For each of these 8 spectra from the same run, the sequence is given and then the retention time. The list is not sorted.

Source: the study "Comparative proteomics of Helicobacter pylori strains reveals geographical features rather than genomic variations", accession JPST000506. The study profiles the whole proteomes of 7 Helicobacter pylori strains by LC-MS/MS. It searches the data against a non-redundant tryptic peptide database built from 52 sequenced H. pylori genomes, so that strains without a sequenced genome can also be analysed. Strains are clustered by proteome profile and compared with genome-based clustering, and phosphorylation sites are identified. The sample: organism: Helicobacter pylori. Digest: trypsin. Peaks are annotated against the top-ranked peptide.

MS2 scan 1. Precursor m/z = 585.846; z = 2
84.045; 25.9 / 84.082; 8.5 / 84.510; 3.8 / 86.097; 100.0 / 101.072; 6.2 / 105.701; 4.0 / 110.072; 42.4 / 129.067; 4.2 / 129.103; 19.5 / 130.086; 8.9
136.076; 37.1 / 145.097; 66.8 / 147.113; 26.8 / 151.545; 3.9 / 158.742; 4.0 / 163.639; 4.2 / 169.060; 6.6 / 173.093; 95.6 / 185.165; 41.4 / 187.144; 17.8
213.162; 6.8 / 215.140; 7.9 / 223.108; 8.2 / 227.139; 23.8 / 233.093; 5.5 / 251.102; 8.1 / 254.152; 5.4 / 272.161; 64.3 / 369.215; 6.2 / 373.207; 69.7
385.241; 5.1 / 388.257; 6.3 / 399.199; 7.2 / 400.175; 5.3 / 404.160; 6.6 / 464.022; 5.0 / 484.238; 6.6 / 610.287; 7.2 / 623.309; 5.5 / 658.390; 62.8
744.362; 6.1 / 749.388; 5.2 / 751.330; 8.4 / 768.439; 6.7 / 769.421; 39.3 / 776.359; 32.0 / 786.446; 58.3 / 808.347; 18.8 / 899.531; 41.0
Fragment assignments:
y1 +K	147.113
y3 +QI	388.257
y6 +GNV	658.390
y7 +Q	786.446
y8 +I	899.531
b2 +TA	173.093
b3 +V	272.161
b4 +I	385.241
y1-H2O	129.103
y1-NH3	130.086
y7-NH3	769.421
b3-H2O	254.152
a2	145.097
VI-CO internal	185.165
VI internal	213.162
QGNV internal	399.199
Imm-Q-NH3	84.045
Imm-K-NH3	84.082
Imm-L/I	86.097
Imm-Q	101.072
Interpretation: TAVIQGNVQIK
Estimated confidence: 0.99
Recorded at 46.8 min

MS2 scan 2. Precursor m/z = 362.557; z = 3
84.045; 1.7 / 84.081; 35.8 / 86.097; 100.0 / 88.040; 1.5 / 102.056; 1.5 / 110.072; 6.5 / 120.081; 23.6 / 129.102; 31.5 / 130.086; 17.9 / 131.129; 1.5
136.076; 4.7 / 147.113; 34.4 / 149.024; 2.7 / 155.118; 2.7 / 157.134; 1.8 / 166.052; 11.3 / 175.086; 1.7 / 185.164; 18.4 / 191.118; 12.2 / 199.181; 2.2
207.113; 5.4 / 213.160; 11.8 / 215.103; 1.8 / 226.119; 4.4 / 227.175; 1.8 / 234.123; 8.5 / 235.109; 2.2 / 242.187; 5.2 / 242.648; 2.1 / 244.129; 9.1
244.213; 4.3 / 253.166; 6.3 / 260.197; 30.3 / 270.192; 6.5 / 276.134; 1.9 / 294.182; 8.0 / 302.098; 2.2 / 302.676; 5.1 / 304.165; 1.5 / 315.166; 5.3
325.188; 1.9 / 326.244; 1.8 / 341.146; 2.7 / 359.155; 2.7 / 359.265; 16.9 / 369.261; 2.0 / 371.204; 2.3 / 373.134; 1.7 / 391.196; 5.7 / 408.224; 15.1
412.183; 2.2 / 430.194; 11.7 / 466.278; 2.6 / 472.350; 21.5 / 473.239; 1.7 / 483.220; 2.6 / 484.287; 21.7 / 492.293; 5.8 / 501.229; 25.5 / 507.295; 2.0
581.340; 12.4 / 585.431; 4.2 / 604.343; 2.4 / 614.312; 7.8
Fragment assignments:
y1 +K	147.113
y2 +L	260.197
y3 +V	359.265
y4 +L	472.350
y5 +I	585.431
b2 +KD	244.129
b3 +D	359.155
b4 +A	430.194
b5 +A	501.229
b6 +I	614.312
y1-H2O	129.102
y1-NH3	130.086
y2-H2O	242.187
b2-H2O	226.119
b3-H2O	341.146
b4-H2O	412.183
b5-H2O	483.220
LV-CO internal	185.164
IL-CO internal	199.181
LV internal	213.160
IL internal	227.175
DDA internal	302.098
ILV internal	326.244
DDAA internal	373.134
Imm-K-NH3	84.081
Imm-L/I	86.097
Imm-D	88.040
Interpretation: KDDAAILVLK
Estimated confidence: 0.99
Recorded at 81.9 min

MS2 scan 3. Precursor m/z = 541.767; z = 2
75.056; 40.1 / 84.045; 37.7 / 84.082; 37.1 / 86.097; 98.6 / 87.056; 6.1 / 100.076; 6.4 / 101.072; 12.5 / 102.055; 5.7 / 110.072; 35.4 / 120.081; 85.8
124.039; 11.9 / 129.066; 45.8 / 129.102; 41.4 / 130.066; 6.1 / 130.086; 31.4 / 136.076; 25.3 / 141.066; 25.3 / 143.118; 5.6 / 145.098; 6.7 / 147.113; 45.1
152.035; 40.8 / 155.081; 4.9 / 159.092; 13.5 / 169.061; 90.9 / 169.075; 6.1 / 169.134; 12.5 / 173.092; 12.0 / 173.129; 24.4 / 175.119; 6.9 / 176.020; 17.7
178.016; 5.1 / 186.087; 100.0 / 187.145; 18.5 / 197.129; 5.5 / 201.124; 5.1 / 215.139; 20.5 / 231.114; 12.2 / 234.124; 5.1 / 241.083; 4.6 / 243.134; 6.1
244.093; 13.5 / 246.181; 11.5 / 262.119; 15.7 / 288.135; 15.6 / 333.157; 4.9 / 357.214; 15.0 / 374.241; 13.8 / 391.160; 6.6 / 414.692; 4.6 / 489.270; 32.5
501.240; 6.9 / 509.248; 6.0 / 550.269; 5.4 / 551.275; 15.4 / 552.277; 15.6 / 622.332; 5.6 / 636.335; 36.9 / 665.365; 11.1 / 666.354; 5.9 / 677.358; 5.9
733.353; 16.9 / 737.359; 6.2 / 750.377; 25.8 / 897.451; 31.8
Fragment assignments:
y1 +K	147.113
y2 +V	246.181
y3 +Q	374.241
y4 +D	489.270
y5 +F	636.335
y6 +N	750.377
y7 +F	897.451
b2 +GQ	186.087
b3 +F	333.157
y1-H2O	129.102
y1-NH3	130.086
y3-NH3	357.214
y6-NH3	733.353
b2-NH3	169.061
FN-CO internal	234.124
DQ internal	244.093
FN internal	262.119
FDQ internal	391.160
Imm-Q-NH3	84.045
Imm-K-NH3	84.082
Imm-N	87.056
Imm-Q	101.072
Imm-F	120.081
Interpretation: GQFNFDQVK
Estimated confidence: 0.99
Recorded at 96.6 min

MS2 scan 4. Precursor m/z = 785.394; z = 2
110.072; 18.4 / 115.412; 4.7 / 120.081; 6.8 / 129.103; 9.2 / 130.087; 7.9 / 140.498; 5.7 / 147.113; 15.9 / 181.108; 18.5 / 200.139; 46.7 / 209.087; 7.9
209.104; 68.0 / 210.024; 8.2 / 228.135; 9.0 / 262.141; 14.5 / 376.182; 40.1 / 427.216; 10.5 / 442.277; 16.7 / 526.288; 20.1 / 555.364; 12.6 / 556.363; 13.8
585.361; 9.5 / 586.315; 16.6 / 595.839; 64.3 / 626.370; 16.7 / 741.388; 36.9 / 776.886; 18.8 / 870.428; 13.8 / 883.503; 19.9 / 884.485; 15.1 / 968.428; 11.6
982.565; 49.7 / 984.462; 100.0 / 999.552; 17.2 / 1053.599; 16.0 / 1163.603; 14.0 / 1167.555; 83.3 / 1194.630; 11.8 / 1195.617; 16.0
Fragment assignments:
y1 +K	147.113
y2 +D	262.141
y3 +N	376.182
y5 +PI	586.315
b5	626.370
b6 +D	741.388
b7 +E	870.428
b8 +N	984.462
b10 +PI	1194.630
y1-H2O	129.103
y1-NH3	130.087
precursor-NH3^2+	776.886
Interpretation: RLNELDENPINDK
Estimated confidence: 0.99
Recorded at 62.2 min

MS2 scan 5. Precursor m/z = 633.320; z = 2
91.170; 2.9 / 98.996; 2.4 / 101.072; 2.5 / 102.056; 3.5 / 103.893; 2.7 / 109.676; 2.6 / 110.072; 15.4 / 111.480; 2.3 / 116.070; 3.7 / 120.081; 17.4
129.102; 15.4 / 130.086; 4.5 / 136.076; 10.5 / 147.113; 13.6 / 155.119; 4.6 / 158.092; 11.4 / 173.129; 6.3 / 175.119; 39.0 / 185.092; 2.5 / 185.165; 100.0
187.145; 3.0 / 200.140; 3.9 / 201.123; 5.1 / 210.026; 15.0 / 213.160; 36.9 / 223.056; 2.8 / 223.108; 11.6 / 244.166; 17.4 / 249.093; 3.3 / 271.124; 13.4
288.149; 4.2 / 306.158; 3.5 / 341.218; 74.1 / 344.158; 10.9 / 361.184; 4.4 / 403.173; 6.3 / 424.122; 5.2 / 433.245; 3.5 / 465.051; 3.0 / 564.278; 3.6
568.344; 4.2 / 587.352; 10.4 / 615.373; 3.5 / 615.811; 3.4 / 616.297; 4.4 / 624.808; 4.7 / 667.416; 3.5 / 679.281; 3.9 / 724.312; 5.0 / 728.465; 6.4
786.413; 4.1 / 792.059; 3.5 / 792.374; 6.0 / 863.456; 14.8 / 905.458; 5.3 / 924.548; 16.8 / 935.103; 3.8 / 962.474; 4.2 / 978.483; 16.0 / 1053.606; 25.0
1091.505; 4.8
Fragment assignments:
y1 +R	175.119
y3 +GE	361.184
y5 +LI	587.352
y7 +FE	863.456
y8 +D	978.483
b2 +MR	288.149
b3 +D	403.173
b5 +FE	679.281
b6 +L	792.374
b7 +I	905.458
b8 +G	962.474
b9 +E	1091.505
y1-NH3	158.092
y3-NH3	344.158
b2-NH3	271.124
precursor-NH3^2+	624.808
Imm-E	102.056
Imm-F	120.081
Interpretation: MRDFELIGER
Estimated confidence: 0.99
Apparently also in the isolation window: IVEGSLVNIPPK, charge 2, m/z 633.38; its peaks: y1 147.113, b2 213.160, y2 244.166, y3 341.218, y5 568.344, y6 667.416, y9 924.548
Recorded at 116.7 min

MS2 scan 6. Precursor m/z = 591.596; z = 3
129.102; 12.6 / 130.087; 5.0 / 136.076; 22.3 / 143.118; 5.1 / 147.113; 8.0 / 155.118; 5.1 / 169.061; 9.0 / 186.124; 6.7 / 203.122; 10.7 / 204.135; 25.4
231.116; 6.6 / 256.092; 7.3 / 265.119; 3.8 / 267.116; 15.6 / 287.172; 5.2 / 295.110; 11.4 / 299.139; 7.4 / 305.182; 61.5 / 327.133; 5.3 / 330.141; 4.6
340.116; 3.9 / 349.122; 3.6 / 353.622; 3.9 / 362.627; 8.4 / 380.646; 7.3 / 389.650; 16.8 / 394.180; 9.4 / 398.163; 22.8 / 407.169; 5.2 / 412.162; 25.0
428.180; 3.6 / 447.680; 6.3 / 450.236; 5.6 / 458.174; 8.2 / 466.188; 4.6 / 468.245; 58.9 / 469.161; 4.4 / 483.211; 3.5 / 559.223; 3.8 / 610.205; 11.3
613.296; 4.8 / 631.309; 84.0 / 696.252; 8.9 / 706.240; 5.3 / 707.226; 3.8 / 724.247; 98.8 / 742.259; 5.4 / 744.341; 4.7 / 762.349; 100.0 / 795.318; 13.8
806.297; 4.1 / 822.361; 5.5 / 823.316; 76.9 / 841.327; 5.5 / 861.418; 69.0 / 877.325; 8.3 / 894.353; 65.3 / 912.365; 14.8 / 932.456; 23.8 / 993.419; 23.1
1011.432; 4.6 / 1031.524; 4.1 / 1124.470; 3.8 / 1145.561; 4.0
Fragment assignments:
y1 +K	147.113
y2 +G	204.135
y3 +T	305.182
y4 +Y	468.245
y5 +Y	631.309
y6 +M	762.349
y7 +V	861.418
y8 +A	932.456
y9 +V	1031.524
y10 +N	1145.561
b7	742.259
b8 +V	841.327
b9 +A	912.365
b10 +V	1011.432
y1-H2O	129.102
y1-NH3	130.087
y2-H2O	186.124
y3-H2O	287.172
y4-H2O	450.236
y5-H2O	613.296
y6-H2O	744.341
b2-H2O	169.061
b3-H2O	256.092
b6-H2O	610.205
b7-H2O	724.247
b7-H2O^2+	362.627
b8-H2O	823.316
b8-H2O^2+	412.162
b9-H2O	894.353
b9-H2O^2+	447.680
b10-H2O	993.419
b11-H2O	1124.470
VM-CO internal	203.122
VM internal	231.116
YT internal	265.119
MY-CO internal	267.116
MY internal	295.110
YY-CO internal	299.139
YY internal	327.133
VMY internal	394.180
YYT internal	428.180
MYY internal	458.174
GC[+57.0215]HN internal	469.161
MYYT internal	559.223
Imm-Y	136.076
Interpretation: EGSGC[+57.0215]HNVAVMYYTGK
Estimated confidence: 0.99
Recorded at 70.5 min

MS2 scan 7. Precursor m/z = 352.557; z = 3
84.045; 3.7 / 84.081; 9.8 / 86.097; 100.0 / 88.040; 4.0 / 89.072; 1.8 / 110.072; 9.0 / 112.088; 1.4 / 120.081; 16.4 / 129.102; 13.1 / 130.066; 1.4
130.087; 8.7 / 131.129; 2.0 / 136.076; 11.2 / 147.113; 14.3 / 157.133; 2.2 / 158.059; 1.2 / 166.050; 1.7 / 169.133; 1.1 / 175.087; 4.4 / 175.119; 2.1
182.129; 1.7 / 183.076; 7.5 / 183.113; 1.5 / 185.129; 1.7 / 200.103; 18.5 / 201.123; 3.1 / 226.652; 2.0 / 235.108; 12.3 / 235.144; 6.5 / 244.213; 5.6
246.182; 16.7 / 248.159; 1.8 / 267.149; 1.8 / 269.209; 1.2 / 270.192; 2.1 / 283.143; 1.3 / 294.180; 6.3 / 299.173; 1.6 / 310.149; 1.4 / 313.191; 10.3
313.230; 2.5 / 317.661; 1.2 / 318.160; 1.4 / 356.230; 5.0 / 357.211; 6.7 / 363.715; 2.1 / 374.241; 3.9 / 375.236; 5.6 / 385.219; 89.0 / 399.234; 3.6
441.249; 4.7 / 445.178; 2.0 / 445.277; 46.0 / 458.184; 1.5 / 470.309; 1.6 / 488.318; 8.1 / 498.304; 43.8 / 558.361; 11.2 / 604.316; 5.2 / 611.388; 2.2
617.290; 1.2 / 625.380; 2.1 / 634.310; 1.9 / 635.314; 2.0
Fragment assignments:
y1 +K	147.113
y2 +V	246.182
y3 +Q	374.241
y4 +A	445.277
y5 +L	558.361
b2 +RL	270.192
b3 +D	385.219
b4 +I	498.304
b5 +L	611.388
y1-H2O	129.102
y1-NH3	130.087
y3-H2O	356.230
y3-NH3	357.211
a4	470.309
LA-CO internal	157.133
LA internal	185.129
AQ internal	200.103
AQV internal	299.173
Imm-Q-NH3	84.045
Imm-K-NH3	84.081
Imm-L/I	86.097
Imm-D	88.040
Imm-R-NH3	112.088
Interpretation: RLDILAQVK
Estimated confidence: 0.99
Recorded at 104.6 min

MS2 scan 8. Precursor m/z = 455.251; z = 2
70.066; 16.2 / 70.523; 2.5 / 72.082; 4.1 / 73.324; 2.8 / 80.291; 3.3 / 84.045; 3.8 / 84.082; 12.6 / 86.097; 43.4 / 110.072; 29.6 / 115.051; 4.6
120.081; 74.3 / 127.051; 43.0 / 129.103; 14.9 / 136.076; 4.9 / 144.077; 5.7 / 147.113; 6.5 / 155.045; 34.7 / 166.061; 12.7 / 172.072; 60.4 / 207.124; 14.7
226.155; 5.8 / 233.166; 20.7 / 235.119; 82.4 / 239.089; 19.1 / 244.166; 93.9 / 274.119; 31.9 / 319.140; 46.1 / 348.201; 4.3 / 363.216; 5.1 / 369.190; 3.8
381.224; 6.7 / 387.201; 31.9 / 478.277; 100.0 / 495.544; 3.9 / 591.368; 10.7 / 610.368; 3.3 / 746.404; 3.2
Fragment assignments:
y1 +K	147.113
y2 +P	244.166
y3 +H	381.224
y4 +P	478.277
b2 +GN	172.072
b3 +F	319.140
y1-H2O	129.103
y2-H2O	226.155
y3-H2O	363.216
b2-NH3	155.045
a2	144.077
PH-CO internal	207.124
PH internal	235.119
IPH internal	348.201
Imm-P	70.066
Imm-K-NH3	84.082
Imm-L/I	86.097
Imm-H	110.072
Imm-F	120.081
Interpretation: GNFIPHPK
Estimated confidence: 0.99
Recorded at 0.1 min